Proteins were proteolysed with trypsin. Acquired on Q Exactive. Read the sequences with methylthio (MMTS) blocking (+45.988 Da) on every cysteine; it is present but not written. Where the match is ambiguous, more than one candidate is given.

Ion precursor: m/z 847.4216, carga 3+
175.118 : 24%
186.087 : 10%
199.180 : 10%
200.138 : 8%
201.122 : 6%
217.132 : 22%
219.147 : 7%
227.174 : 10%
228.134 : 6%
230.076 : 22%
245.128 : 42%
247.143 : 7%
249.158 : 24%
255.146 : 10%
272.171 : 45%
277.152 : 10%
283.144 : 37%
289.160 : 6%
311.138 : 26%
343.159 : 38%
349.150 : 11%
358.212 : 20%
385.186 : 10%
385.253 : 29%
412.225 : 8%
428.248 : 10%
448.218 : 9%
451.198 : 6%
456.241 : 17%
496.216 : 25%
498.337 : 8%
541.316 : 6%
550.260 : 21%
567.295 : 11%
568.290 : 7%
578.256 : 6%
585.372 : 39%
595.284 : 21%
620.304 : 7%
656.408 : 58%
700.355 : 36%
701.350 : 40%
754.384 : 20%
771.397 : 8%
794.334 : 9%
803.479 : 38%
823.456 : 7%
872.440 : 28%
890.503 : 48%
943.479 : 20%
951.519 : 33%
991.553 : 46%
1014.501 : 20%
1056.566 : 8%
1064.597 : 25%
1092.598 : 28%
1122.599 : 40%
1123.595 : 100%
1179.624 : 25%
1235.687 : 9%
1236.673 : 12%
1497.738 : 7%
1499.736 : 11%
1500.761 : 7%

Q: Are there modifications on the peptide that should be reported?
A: Yes, this peptide carries oxidation on M11.

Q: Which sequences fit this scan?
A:
1. FYGQVPFLFDM[+15.9949]STTSFASLLPR - very strong, 99%

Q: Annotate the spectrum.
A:
| m/z | ion |
|---|---|
| 175.118 | y_1+ |
| 272.171 | y_2+ |
| 385.253 | y_3+ |
| 498.337 | y_4+ |
| 585.372 | y_5+ |
| 656.408 | y_6+ |
| 803.479 | y_7+ |
| 890.503 | y_8+ |
| 991.553 | y_9+ |
| 1092.598 | y_10+ |
| 1179.624 | y_11+ |
| 311.138 | b_2+ |
| 496.216 | b_4+ |
| 595.284 | b_5+ |
| 255.146 | y_2-NH3+ |
| 1014.501 | y_18-NH3++ |
| 578.256 | b_5-NH3+ |
| 283.144 | a_2+ |
| 186.087 | GQ internal |
| 199.180 | LL-CO internal |
| 200.138 | QV-CO internal |
| 201.122 | SL internal |
| 217.132 | PF-CO internal |
| 227.174 | LL internal |
| 228.134 | QV internal |
| 245.128 | PF internal |
| 349.150 | YGQ internal |
| 358.212 | PFL internal |
| 448.218 | YGQV internal |
| 620.304 | PFLFD internal |

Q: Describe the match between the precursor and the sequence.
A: With a calculated m/z of 847.4225, the error comes to -1.1 ppm.

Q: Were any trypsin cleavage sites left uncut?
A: It has none.

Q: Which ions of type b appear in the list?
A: b2, b4 and b5.